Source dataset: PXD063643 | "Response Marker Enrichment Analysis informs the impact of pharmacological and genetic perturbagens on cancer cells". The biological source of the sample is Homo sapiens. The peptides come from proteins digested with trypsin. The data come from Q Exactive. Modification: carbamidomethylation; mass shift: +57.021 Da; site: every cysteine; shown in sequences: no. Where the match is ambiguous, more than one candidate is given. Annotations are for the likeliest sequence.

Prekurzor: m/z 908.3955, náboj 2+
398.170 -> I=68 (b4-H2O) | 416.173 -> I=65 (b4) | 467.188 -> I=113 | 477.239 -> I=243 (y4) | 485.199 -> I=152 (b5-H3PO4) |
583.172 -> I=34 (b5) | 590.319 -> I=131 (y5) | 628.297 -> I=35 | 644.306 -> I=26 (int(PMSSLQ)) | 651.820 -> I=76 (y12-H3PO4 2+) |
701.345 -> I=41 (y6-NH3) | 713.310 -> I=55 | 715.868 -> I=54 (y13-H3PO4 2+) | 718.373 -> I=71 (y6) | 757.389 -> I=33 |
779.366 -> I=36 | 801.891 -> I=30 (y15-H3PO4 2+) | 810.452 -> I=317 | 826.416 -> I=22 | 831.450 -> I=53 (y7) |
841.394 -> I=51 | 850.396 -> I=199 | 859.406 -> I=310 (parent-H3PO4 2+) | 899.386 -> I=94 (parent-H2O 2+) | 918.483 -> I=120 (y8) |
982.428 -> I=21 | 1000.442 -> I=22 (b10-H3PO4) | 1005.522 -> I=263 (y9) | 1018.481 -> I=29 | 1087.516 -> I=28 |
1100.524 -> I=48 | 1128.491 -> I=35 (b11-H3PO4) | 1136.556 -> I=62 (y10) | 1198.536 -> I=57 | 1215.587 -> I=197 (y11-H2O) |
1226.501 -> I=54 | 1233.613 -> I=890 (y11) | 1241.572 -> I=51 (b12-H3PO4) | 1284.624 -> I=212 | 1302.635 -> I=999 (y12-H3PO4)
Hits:
#1 DGDKS[Phospho]PMSSLQISNEK (0.99)
PTMs: phosphorylation on S5; Elemental formula: C70H119N20O32PS; Error: +0.4 ppm; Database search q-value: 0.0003; Observed mass: 1814.776 Da; Order not fixed by the main ion series: D1-K4, S13-K16